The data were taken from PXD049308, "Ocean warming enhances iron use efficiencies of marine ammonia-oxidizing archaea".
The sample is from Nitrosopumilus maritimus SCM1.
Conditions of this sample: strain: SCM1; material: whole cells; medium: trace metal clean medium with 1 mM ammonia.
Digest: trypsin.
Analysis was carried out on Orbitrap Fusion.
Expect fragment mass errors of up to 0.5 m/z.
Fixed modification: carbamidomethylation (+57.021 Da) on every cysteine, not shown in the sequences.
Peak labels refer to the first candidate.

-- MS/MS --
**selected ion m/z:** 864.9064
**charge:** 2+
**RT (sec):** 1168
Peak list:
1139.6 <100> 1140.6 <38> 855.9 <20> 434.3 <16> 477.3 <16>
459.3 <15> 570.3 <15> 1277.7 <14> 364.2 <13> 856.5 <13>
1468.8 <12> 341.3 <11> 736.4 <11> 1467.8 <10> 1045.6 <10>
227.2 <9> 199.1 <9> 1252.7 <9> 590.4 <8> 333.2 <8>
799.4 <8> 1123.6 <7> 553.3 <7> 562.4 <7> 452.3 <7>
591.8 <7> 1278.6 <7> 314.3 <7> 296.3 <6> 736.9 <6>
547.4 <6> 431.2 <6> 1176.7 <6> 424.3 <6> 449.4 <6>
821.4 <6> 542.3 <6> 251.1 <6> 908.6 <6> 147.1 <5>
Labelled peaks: 147.1 is y1; 333.2 is y3; 424.3 is a5; 434.3 is y4; 452.3 is b5; 542.3 is b10^2+; 547.4 is y5; 553.3 is b6; 591.8 is b11^2+; 736.4 is y13^2+; 821.4 is b8; 855.9 is precursor-H2O^2+; 908.6 is y8; 1045.6 is y9; 1176.7 is y10; 1277.7 is y11
Peptide: AADGHTMHFDVITGEK
Estimated confidence: 0.99
Modifications: none; Elemental formula: C74H113N21O25S; Calculated mass: 1727.7937 Da; Share of listed intensity explained: 29%; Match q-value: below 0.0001; Protein's organism: Nitrosopumilus maritimus; Measured neutral mass: 1727.798 Da; Stretches of unproven order: A1-D3, G4-H5, F9-D10, G14-E15